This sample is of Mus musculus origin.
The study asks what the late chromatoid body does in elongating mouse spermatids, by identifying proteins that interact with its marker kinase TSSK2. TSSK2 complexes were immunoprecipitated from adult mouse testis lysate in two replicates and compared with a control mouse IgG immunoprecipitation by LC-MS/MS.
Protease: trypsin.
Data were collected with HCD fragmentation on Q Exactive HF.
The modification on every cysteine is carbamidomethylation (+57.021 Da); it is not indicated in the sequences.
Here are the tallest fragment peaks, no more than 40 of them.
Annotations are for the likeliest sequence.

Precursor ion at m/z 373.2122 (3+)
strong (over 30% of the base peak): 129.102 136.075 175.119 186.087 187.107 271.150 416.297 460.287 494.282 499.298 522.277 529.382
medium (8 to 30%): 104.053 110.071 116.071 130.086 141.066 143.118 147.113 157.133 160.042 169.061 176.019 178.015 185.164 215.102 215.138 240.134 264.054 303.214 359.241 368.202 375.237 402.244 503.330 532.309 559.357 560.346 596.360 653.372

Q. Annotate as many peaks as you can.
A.
  175.119 y1+
  402.244 y3+
  499.298 y4+
  653.372 y6+
  271.150 b3+
  368.202 b4+
  522.277 b6+
  494.282 a6+

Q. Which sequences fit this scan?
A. RGGPPGPPINR (0.99)

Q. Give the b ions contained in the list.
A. b3, b4 and b6.

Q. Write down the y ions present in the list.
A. y1, y3, y4 and y6.